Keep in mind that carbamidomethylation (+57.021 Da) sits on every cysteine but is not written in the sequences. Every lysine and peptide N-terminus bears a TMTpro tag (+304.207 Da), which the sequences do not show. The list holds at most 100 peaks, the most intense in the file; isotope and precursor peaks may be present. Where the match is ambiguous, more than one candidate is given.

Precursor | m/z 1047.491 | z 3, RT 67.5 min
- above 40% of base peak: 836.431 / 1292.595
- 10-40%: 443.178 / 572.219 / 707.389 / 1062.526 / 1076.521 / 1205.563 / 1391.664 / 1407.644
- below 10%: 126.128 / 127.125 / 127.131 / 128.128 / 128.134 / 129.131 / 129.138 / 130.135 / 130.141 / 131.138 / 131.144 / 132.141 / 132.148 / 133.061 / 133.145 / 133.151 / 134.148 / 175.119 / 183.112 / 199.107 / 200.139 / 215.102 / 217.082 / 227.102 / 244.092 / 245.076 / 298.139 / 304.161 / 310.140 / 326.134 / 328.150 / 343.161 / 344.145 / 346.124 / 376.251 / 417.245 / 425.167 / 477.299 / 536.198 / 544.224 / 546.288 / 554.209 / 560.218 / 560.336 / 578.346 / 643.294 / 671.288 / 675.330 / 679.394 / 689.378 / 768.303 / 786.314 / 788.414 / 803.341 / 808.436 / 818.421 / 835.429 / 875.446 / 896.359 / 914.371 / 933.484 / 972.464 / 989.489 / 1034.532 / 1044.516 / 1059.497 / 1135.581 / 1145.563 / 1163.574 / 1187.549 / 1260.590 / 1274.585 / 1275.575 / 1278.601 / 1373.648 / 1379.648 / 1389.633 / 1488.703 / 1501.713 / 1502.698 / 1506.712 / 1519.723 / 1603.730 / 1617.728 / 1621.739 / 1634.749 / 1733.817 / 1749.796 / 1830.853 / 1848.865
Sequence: ATTEEPETDEVDQVSESNSIEELER
Estimated confidence: 99%
Molecular formula: C122[13C]7H207N31[15N]2O57
Monoisotopic mass: 3139.4489 Da
Backbone bonds with an ion: 24 of 24
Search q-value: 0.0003
Protein: STE20-like serine/threonine-protein kinase (Slk, O08815)
Residues: 631-655
Species: Rattus norvegicus
Observed mass: 3139.451 Da
Order not shown by the fragments: none
Assigned peaks: y1 at 175.12 | y2 at 304.16 | y3 at 417.25 | y4 at 546.29 | y5 at 675.33 | y6 at 788.41 | y7 at 875.45 | y8 at 989.49 | y9 at 1076.52 | y10 at 1205.56 | y11 at 1292.60 | y12 at 1391.66 | y13 at 1519.72 | y14 at 1634.75 | y15 at 1733.82 | b1 at 376.25 | b2 at 477.30 | b3 at 578.35 | b4 at 707.39 | b5 at 836.43 | b6 at 933.48 | b7 at 1062.53 | b8 at 1163.57 | b9 at 1278.60 | b10 at 1407.64 | b11 at 1506.71 | b12 at 1621.74 | b13 at 1749.80 | b14 at 1848.87 | y8-NH3 at 972.46 | y9-NH3 at 1059.50 | y10-H2O at 1187.55 | y11-H2O at 1274.59 | y11-NH3 at 1275.58 | y12-H2O at 1373.65 | y13-H2O at 1501.71 | y13-NH3 at 1502.70 | y14-NH3 at 1617.73 | b3-H2O at 560.34 | b4-H2O at 689.38 | b5-H2O at 818.42 | b7-H2O at 1044.52 | b8-H2O at 1145.56 | b9-H2O at 1260.59 | b10-H2O at 1389.63 | b11-H2O at 1488.70 | b12-H2O at 1603.73 | b14-H2O at 1830.85 | a4 at 679.39 | a5 at 808.44 | a7 at 1034.53 | a8 at 1135.58 | a10 at 1379.65 | int EP-CO at 199.11 | int VD at 215.10 | int TD at 217.08 | int EP at 227.10 | int DQ at 244.09 | int DE at 245.08 | int PET-H2O at 310.14 | int DEV-H2O at 326.13 | int PET at 328.15 | int VDQ at 343.16 | int DEV at 344.15 | int ETD at 346.12 | int PETD at 443.18 | int PETDE at 572.22 | int PETDEV at 671.29 | reporter at 126.13 | reporter at 127.13 | reporter at 127.13 | reporter at 128.13 | reporter at 128.13 | reporter at 129.13 | reporter at 129.14 | reporter at 130.14 | reporter at 130.14 | reporter at 131.14 | reporter at 131.14 | reporter at 132.14 | reporter at 132.15 | reporter at 133.15 | reporter at 133.15 | reporter at 134.15

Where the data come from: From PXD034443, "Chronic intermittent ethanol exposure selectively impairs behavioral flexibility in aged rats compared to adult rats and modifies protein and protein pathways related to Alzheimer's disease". The sample was prepared from Rattus norvegicus. Sample details: material: hippocampus; time: young adult (8 weeks old at start); tmt mix: ethanol gavage and water gavage rats; fraction: 18. The digest was prepared with trypsin. The experiment used Q Exactive HF as its mass spectrometer.